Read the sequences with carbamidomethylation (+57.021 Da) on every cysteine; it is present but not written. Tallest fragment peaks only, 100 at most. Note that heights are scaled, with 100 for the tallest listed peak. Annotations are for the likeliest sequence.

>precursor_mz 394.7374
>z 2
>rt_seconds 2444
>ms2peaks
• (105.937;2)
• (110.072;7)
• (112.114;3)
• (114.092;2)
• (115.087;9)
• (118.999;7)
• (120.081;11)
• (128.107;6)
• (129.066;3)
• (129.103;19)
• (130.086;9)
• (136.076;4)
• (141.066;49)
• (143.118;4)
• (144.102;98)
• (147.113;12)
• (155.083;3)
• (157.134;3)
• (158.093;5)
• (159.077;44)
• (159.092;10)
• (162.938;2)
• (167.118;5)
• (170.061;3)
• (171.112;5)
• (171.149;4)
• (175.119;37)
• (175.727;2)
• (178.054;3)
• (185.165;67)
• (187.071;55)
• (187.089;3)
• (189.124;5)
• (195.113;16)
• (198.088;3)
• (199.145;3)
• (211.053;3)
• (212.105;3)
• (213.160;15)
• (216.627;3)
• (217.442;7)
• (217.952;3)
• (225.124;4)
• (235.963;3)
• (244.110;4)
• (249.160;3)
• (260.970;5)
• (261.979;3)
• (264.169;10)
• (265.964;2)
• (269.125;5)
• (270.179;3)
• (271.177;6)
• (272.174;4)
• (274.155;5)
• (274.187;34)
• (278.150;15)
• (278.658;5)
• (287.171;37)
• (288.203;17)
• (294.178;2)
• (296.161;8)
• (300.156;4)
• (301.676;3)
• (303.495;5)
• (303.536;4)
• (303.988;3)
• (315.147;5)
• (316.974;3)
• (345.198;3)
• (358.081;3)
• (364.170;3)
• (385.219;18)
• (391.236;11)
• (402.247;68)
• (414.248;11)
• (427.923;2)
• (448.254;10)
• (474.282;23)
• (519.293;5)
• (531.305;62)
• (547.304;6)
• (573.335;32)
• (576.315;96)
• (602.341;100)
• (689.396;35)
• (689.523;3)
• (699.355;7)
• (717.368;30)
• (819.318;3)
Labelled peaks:
y(6) 576.32
a(2) 185.17
y(7) 689.40
y(1)-18 129.10
b(2) 213.16
y(1) 147.11
y(3) 391.24
Imm-F 120.08
y(4) 448.25
y(1)-17 130.09
y(5) 519.29
y(7)(2+) 345.20
b(3) 270.18
y(2) 294.18
What it could be: {"VLGAGPFK": "secure"}
Elemental formula: C38H61N9O9
Calculated mass: 787.4592 Da
Error: +1.3 ppm
Intensity explained: 23%
Cleavages seen: 7 of 7
Neutral mass: 787.460 Da

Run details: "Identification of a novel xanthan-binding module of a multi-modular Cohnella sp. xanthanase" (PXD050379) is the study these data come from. Species sampled: Cohnella sp. The sample: strain: 56 VKM B-36720; genome: JAZDQE000000000; material: culture supernatant (secretome); extract: in-gel tryptic digest. Proteolysis was carried out with trypsin. Fragmentation: HCD; instrument: Q Exactive HF.